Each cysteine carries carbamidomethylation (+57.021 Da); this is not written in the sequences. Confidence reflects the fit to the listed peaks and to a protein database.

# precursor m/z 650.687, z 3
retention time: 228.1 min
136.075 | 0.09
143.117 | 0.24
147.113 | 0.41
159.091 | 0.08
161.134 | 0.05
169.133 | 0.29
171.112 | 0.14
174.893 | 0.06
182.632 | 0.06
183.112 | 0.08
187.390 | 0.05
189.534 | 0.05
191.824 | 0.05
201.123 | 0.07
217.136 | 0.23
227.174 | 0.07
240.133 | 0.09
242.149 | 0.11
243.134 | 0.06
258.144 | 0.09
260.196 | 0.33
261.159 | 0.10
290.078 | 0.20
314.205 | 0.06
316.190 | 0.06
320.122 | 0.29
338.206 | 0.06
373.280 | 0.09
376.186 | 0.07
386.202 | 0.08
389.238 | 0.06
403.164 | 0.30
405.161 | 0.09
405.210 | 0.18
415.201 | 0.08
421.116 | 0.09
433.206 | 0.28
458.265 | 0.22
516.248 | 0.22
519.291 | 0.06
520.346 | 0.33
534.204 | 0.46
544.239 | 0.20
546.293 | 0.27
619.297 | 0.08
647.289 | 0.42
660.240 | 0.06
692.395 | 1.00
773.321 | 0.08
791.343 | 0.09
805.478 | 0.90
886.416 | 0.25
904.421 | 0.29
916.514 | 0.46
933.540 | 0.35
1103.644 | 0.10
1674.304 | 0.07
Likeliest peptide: IMCEILSGLQLGDFLIK [almost certain, 99%]
Modifications: only the fixed ones | Formula: C88H148N20O25S2 | Monoisotopic mass: 1949.0366 Da | Share of listed intensity explained: 80% | Bond coverage: 12 of 16
Peaks accounted for: 143.117 [int. GL-CO]; 147.113 [y1]; 171.112 [int. GL]; 183.112 [int. LS-H2O]; 201.123 [int. LS]; 217.136 [a2]; 227.174 [int. IL]; 240.133 [int. LSG-H2O]; 242.149 [int. LQ]; 243.134 [int. EI]; 258.144 [int. LSG]; 260.196 [y2]; 261.159 [int. FL]; 290.078 [int. CE]; 314.205 [int. ILS]; 320.122 [int. GDF]; 373.280 [y3]; 376.186 [int. DFL]; 386.202 [int. SGLQ]; 403.164 [int. CEI]; 405.161 [b3]; 421.116 [int. MCE]; 433.206 [int. LGDF]; 458.265 [y8-H2O²⁺]; 516.248 [int. CEIL]; 520.346 [y4]; 534.204 [b4]; 647.289 [b5]; 692.395 [y6]; 805.478 [y7]; 886.416 [b8-H2O]; 904.421 [b8]; 916.514 [y8-NH3]; 933.540 [y8]; 1103.644 [y10]

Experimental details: The sample was taken from Homo sapiens. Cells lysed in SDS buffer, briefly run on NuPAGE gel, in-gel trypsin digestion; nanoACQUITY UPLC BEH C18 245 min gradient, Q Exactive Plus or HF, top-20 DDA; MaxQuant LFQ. Conditions of this sample: material: cultured cells; medium: RPMI 1640 with 10% fetal calf serum. Proteins were digested with trypsin. Fragmentation was carried out by HCD.